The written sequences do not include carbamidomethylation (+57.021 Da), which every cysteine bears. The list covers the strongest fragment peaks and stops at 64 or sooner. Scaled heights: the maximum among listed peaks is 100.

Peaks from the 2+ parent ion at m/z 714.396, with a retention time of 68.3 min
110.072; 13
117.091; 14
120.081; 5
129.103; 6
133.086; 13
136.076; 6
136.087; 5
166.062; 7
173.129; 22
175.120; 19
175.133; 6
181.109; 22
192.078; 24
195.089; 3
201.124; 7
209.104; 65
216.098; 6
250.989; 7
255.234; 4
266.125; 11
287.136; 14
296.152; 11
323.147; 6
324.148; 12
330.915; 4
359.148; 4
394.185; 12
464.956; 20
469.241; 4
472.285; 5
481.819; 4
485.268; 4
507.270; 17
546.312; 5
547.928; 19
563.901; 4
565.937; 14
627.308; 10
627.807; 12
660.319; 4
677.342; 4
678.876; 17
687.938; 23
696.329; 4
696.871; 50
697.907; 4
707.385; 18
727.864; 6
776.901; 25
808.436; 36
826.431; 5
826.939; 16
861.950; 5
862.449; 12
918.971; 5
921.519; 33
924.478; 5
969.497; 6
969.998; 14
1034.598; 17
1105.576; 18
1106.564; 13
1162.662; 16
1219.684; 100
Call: AHGGALLTGYQALR (prob. 99%)
Modifications: none
Calculated mass: 1426.7681 Da
Intensity explained: 46%
Observed mass: 1426.777 Da
Order not shown by the fragments: G9-L13
What each peak is: H immonium (110.072), Y immonium (136.076), y1 (175.120), a2 (181.109), int(HG) (195.089), b2 (209.104), b3 (266.125), b4 (323.147), b5 (394.185), b6 (507.270), y13(2+) (678.876), y6 (707.385), y7 (808.436), y8 (921.519), y9 (1034.598), y11 (1162.662), y12 (1219.684)

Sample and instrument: Taxon: Homo sapiens. Proteins were subjected to digestion with trypsin. These are HCD spectra.